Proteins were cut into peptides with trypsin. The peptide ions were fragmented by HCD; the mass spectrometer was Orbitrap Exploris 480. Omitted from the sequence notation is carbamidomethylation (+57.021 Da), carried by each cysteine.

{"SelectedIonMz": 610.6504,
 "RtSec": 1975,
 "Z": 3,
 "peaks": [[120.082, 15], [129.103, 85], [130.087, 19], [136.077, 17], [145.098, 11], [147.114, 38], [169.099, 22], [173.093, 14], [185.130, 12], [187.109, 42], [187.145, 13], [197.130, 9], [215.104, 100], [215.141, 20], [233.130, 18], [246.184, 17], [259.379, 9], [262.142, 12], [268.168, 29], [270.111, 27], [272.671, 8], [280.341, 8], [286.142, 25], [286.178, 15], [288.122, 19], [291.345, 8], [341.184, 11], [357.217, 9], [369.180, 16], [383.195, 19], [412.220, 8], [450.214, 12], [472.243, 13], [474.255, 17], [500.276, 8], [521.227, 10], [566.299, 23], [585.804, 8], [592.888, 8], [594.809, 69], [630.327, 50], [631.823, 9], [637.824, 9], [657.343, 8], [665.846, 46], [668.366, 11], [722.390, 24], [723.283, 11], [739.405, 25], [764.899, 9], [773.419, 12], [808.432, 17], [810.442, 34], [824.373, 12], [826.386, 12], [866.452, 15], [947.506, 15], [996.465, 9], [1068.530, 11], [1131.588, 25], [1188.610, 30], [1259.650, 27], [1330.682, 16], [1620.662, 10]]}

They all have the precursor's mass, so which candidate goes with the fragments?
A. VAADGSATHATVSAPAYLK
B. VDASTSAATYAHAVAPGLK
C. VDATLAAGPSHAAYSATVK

(C)
Matched ions (b and y): 1 for A, 4 for B and 20 for C.

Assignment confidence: firm, 99%
Ion assignments: 129.10 is y1-H2O+ | 130.09 is y1-NH3+ | 136.08 is immonium Y | 145.10 is AT-CO internal | 147.11 is y1+ | 173.09 is AT internal | 185.13 is LA internal | 187.11 is a2+ | 187.15 is TL-CO internal | 197.13 is TL-H2O internal | 215.10 is b2+ | 215.14 is TL internal | 246.18 is y2+ | 268.17 is ATL-H2O internal | 270.11 is DAT-H2O internal | 286.14 is b3+ | 286.18 is ATL internal | 288.12 is DAT internal | 357.22 is ATLA internal | 369.18 is b4-H2O+ | 474.26 is y9++ | 500.28 is b5+ | 566.30 is y11++ | 585.80 is y12-H2O++ | 594.81 is y12++ | 630.33 is y13++ | 665.85 is y14++ | 668.37 is y6+ | 722.39 is y15++ | 739.41 is y7+ | 808.43 is y17++ | 810.44 is y8+ | 947.51 is y9+ | 1131.59 is y11+ | 1188.61 is y12+ | 1259.65 is y13+ | 1330.68 is y14+